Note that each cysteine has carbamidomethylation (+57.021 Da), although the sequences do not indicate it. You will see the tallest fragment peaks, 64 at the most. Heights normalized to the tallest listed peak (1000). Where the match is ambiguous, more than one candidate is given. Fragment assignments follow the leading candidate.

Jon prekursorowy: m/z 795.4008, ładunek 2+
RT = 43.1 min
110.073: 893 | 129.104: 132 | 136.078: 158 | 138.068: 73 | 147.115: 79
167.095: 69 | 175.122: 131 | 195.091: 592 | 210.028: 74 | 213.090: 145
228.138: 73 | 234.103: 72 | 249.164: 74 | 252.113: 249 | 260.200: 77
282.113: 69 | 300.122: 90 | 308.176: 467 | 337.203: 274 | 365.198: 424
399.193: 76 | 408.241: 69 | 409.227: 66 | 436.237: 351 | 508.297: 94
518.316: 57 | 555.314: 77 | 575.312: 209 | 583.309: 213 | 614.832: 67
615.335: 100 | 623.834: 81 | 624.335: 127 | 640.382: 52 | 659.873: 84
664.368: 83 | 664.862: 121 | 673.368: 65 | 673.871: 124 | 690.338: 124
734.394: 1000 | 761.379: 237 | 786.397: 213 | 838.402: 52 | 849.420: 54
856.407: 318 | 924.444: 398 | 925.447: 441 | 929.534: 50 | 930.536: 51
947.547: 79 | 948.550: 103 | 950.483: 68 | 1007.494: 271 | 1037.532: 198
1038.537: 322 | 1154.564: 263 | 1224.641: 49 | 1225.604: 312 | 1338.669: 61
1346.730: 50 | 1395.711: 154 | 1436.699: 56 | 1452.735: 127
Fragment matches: 175.122: y1; 409.227: y3; 508.297: y4; 734.394: y6; 849.420: y7; 1007.494: y9; 1154.564: y10; 1225.604: y11; 1395.711: y13; 1452.735: y14; 195.091: b2; 252.113: b3; 365.198: b4; 436.237: b5; 583.309: b6; 856.407: b9; 234.103: b3-H2O; 838.402: b9-H2O; 167.095: a2; 337.203: a4; 408.241: a5; 555.314: a6; 786.397: p-H2O²⁺; 213.090: DP internal; 228.138: GGI internal; 110.073: imm(H); 136.078: imm(Y)
Proposed peptides:
* HGGIAFGTDPEVAYR, probability 0.99
Monoisotopic mass: 1588.7634 Da; Precursor error: +14.9 ppm; Bond coverage: 11 of 14; Protein: Dihydroorotate dehydrogenase (pyrD, A0A1D2LED0); Location: 136-150; Taxon: Brochothrix thermosphacta; Precursor neutral mass: 1588.787 Da; Order taken from the database: G7-T8, P10-E11, A13-Y14
Probably mixed in: IGHPIKEATPDSVIYADGEELK, charge 3, m/z 794.76; its peaks: 147.115: y1; 260.200: y2; 308.176: b3; 518.316: b5; 575.312: y5; 690.338: y6; 761.379: y7; 924.444: y8; 947.547: b9; 1037.532: y9; 1338.669: y12

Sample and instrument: Recorded for this sample: material: bacterial cells; medium: meat simulation medium; time: exponential growth phase. The sample was digested using trypsin. Which instrument and fragmentation? Q Exactive HF-X and HCD.